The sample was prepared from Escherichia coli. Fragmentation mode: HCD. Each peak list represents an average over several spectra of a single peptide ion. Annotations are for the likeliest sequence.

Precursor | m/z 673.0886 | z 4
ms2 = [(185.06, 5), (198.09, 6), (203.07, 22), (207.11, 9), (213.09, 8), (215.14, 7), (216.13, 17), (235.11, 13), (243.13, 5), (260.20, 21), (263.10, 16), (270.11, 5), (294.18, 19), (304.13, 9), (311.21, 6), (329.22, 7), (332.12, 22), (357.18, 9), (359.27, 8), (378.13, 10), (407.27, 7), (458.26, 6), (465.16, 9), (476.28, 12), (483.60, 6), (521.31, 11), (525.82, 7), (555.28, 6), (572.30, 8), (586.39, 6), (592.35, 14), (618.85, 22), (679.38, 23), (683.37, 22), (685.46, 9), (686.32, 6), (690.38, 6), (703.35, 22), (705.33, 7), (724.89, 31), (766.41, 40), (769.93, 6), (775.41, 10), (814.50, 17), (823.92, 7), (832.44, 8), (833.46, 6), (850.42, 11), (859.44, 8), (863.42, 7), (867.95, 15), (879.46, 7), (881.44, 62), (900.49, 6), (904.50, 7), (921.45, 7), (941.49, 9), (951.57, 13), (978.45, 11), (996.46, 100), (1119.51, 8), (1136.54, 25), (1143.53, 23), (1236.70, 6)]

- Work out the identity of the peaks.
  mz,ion
260.20,y2 +LK
359.27,y3 +V
586.39,y5 +NI
685.46,y6 +V
814.50,y7 +E
951.57,y8 +H
476.28,y8++
525.82,y9++ +V
1236.70,y11 +GE
618.85,y11++
683.37,y12++ +E
216.13,b2 +SK
329.22,b3 +L
458.26,b4 +E
572.30,b5 +N
703.35,b6 +M
850.42,b7 +F
921.45,b8 +A
724.89,y13-H2O++
311.21,b3-H2O
555.28,b5-NH3
686.32,b6-NH3
357.18,internal-LEN

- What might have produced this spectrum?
  - SKLENMFANM(+57.02)TEGEVHEVNIVLK (confidence 98%)

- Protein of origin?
  Translation initiation factor IF-2 (infB, P0A705), residues 672 to 694.

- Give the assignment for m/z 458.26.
  m/z 458.26: b4, the first 4 residues (SKLE), charge 1+.

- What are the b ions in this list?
  b2, b3, b4, b5, b6, b7 and b8.